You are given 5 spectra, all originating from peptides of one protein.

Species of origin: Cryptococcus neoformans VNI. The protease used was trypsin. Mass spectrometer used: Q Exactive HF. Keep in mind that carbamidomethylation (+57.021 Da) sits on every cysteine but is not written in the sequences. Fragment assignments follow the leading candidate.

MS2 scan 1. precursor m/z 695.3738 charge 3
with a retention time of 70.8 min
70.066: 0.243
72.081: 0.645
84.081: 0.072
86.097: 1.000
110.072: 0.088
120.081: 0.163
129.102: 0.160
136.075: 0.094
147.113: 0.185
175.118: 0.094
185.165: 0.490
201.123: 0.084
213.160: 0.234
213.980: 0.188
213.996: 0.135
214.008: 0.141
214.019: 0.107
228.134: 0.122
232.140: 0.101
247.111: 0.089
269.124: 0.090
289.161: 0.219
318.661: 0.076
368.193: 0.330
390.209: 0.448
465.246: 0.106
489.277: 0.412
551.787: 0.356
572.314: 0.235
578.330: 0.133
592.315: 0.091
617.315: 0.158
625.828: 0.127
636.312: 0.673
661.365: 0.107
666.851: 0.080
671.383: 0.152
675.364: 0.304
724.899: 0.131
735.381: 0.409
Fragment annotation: 175.12 y1 +R | 232.14 y2 +G | 289.16 y3 +G | 390.21 y4 +T | 489.28 y5 +V | 636.31 y6 +M[+15.9949] | 318.66 y6^2 | 735.38 y7 +V | 368.19 y7^2 | 551.79 y11^2 | 213.16 b2 +IV | 465.25 b4 +DH | 578.33 b5 +I | 625.83 b11^2 | 675.36 b12^2 +V | 724.90 b13^2 +V | 572.31 y6-CH4SO | 671.38 y7-CH4SO | 617.32 b11-NH3^2 | 666.85 b12-NH3^2 | 185.17 a2 | 201.12 VT internal | 247.11 VM[+15.9949] internal | 269.12 PGN internal | 70.07 Imm-P | 72.08 Imm-V | 84.08 Imm-K-NH3 | 86.10 Imm-L/I | 110.07 Imm-H | 120.08 Imm-F
Rank 1: IVDHIKFEPGNVVM[+15.9949]VTGGR, very strong

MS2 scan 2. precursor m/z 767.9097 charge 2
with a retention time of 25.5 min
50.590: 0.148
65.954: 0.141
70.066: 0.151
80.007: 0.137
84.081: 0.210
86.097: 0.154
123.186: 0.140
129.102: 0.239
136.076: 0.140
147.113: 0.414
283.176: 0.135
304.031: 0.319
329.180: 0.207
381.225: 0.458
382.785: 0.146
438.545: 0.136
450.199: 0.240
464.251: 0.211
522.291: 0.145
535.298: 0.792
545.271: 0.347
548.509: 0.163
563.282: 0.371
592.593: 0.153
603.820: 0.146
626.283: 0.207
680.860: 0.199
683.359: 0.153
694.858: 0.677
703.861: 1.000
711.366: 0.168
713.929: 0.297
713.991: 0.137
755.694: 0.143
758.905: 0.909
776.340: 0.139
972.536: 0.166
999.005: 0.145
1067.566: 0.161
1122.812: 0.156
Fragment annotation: 147.11 y1 +K | 381.23 y3 +PH | 535.30 y5 +PG | 972.54 y9 | 522.29 y10^2 +A | 603.82 y11^2 +Y | 711.37 y14^2 +GGT | 329.18 b4 | 563.28 b6 +YA | 694.86 b14^2 | 129.10 y1-H2O | 545.27 b6-H2O | 758.91 parent-H2O^2 | 70.07 Imm-P | 84.08 Imm-K-NH3 | 86.10 Imm-L/I | 136.08 Imm-Y
Rank 1: LGGTYAPRPSPGPHK, very strong

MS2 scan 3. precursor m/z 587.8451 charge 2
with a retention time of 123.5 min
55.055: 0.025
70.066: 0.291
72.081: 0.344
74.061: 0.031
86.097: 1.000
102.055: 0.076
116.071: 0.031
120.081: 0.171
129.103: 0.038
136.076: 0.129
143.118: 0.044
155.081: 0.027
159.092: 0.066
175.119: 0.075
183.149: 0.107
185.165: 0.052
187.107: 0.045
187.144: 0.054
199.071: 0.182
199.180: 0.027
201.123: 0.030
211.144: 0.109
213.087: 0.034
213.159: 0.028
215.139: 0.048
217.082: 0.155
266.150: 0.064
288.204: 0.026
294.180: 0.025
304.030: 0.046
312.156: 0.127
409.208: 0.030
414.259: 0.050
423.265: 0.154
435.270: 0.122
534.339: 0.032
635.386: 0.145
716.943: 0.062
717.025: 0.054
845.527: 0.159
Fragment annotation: 175.12 y1 +R | 288.20 y2 +L | 435.27 y3 +F | 534.34 y4 +V | 635.39 y5 +T | 845.53 y7 +PL | 423.27 y7^2 | 217.08 b2 +ES | 414.26 y7-H2O^2 | 199.07 b2-H2O | 312.16 b3-H2O | 409.21 b4-H2O | 102.06 a1 | 183.15 LP-CO internal | 187.14 LT-CO internal | 201.12 SL internal | 211.14 LP internal | 215.14 LT internal | 70.07 Imm-P | 72.08 Imm-V | 74.06 Imm-T | 86.10 Imm-L/I | 120.08 Imm-F
Rank 1: ESLPLTVFLR, very strong

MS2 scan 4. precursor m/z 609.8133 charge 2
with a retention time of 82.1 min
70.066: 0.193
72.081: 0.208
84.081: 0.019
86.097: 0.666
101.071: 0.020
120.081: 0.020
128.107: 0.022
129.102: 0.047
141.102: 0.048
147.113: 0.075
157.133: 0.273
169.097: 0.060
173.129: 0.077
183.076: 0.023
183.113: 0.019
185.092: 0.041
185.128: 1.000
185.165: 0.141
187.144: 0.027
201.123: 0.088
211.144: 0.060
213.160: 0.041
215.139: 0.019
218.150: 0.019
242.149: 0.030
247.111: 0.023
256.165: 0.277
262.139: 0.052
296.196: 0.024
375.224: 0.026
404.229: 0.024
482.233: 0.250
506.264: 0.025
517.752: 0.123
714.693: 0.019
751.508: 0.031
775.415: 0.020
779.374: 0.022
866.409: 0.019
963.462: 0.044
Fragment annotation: 147.11 y1 +K | 262.14 y2 +D | 375.22 y3 +L | 506.26 y4 +M | 779.37 y6 +SW | 866.41 y7 +S | 963.46 y8 +P | 482.23 y8^2 | 517.75 y9^2 +A | 185.13 b2 +LA | 256.17 b3 +A | 129.10 y1-H2O | 157.13 a2 | 141.10 AP-CO internal | 169.10 AP internal | 185.09 PS internal | 70.07 Imm-P | 84.08 Imm-K-NH3 | 86.10 Imm-L/I
Rank 1: LAAPSSWMLDK, very strong

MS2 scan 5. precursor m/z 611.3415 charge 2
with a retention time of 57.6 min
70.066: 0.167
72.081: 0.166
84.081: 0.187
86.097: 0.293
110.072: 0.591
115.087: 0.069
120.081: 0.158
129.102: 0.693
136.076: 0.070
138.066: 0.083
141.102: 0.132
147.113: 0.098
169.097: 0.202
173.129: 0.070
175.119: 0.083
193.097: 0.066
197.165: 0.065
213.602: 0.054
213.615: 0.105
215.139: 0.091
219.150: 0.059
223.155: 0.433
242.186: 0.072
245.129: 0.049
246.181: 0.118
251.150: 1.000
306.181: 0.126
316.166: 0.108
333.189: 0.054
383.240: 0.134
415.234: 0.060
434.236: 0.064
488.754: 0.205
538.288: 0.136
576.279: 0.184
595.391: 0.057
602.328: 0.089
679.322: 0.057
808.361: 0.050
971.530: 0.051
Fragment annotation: 147.11 y1 +K | 246.18 y2 +V | 383.24 y3 +H | 595.39 y5 +IV | 971.53 y9 | 251.15 b2 +HL | 488.75 b9^2 | 538.29 b10^2 +V | 129.10 y1-H2O | 223.16 a2 | 72.08 Imm-V | 84.08 Imm-K-NH3 | 86.10 Imm-L/I | 110.07 Imm-H | 120.08 Imm-F
Rank 1: HLGGFDIVHVK, very strong

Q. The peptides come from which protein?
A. 40S ribosomal protein S4 (CNAG_00640, J9VF99).

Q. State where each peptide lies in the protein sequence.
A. LAAPSSWMLDK (12-22), LGGTYAPRPSPGPHK (23-37), ESLPLTVFLR (40-49), IVDHIKFEPGNVVMVTGGR (169-187), HLGGFDIVHVK (201-211).

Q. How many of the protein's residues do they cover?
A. 66/263 residues (25%).